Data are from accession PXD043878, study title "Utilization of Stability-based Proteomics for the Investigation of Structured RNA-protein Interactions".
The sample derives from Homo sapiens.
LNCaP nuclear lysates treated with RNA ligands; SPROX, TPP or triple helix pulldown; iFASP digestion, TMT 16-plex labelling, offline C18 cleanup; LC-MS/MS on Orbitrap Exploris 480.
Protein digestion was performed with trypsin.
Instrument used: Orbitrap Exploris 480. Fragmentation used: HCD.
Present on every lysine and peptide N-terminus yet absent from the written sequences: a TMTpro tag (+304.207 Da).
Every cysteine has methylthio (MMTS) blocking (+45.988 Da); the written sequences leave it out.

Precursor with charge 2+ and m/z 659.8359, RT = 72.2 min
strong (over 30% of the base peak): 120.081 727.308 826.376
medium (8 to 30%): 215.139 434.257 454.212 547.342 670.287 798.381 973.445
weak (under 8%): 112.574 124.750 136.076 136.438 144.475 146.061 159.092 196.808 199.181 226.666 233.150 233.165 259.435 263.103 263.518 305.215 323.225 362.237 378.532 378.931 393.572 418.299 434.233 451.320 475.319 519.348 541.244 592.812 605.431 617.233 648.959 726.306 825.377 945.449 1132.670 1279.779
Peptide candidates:
  CSEGVFLLT (99%)
Chemical formula: C52[13C]7H96N10[15N]2O17S2; Explained intensity: 72%; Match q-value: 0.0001; Species: Homo sapiens; Observed mass: 1317.657 Da; Peptide ends: one end was not made by the enzyme
Identified fragments: 233.150 y2 | 454.212 b1 | 541.244 b2 | 670.287 b3 | 727.308 b4 | 826.376 b5 | 973.445 b6 | 215.139 y2-H2O | 798.381 a5 | 945.449 a6 | 120.081 imm F | 305.215 intact tag